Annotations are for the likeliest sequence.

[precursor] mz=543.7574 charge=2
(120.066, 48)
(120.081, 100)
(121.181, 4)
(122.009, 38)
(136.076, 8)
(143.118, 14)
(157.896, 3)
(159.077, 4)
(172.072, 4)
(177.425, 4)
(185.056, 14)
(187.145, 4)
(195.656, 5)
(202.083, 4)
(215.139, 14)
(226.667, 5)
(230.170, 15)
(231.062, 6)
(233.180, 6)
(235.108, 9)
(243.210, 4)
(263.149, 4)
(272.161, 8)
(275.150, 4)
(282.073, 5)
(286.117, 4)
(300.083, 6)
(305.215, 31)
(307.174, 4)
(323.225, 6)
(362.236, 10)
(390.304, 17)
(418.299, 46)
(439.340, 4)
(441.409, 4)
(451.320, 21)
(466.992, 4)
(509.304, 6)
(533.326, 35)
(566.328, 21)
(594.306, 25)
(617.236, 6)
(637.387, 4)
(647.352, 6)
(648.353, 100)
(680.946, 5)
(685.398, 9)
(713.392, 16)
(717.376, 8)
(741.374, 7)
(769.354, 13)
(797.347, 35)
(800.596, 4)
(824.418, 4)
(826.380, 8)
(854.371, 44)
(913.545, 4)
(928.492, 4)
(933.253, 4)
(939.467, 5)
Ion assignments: {"y1 +T": 120.07, "b1 +(+304.21)-L": 418.30, "b2 +D": 533.33, "b3 +D": 648.35, "b4 +C(+45.99)": 797.35, "b5 +G": 854.37, "y2-H2O": 215.14, "y3-H2O": 272.16, "a1": 390.30, "a4": 769.35, "a5": 826.38, "int(DD)": 231.06, "cleaved tag": 305.22}
Proposed peptide: (+304.21)-LDDC(+45.99)GLT
P(correct): 0.98
Not ruled out: nothing close
Mods: a TMTpro tag on the N-terminus and methylthio (MMTS) blocking on C4; Molecular formula: C38[13C]7H76N8[15N]2O16S2; Share of listed intensity explained: 47%; Cleavages seen: 6 of 6; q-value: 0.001; From protein: Ribonuclease inhibitor (RNH1, P13489); Organism: Homo sapiens; Neutral mass: 1085.500 Da; Cleavage: one end was not made by the enzyme; Order not fixed by the main ion series: none

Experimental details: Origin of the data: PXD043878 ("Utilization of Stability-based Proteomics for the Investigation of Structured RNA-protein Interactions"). This one is from Homo sapiens. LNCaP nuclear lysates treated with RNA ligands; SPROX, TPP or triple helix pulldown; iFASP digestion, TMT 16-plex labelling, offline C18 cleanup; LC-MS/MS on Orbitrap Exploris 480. Sample conditions: strain: LNCaP; material: nuclear lysate. The peptides result from digestion with trypsin. The instrument was Orbitrap Exploris 480, and the fragmentation method was HCD.